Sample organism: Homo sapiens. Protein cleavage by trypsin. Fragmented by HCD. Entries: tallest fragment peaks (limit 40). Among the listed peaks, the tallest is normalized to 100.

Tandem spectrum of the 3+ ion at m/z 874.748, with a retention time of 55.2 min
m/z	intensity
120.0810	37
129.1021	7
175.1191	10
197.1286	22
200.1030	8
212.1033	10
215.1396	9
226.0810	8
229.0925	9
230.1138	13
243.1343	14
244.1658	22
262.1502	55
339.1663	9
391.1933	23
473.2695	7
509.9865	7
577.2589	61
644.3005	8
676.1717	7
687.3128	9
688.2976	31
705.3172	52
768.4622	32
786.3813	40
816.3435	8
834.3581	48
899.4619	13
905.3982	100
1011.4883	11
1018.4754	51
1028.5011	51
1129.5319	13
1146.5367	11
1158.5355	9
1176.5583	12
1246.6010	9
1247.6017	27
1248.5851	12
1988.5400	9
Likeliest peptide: QRETEAALEFAQ[+0.9840]TQLAEQGEESR
Estimated probability: 0.70
Not ruled out: QRETEAALEFAQTQLAEQGEESR isolated at M+1 [0.25]
From protein: Glucose-induced degradation protein 8 homolog (GID8, Q9NWU2)
Position in protein: 115-137
Species: Homo sapiens
Measured neutral mass: 2621.222 Da
Marked peaks (first sequence):
y8: 905.3982
y5: 577.2589
y2: 262.1502
y6: 705.3172
b9: 1028.5011
y9: 1018.4754
y7: 834.3581
b7: 786.3813
immonium F: 120.0810
y6-NH3: 688.2976
y11: 1247.6017
y3: 391.1933
int LE: 243.1343
b8: 899.4619
int TQ: 230.1138
y10: 1146.5367
int TQ-H2O: 212.1033
y1: 175.1191
b10-NH3: 1158.5355
y6-H2O: 687.3128
int LE-CO: 215.1396
b11: 1246.6010
b5: 644.3005
y7-H2O: 816.3435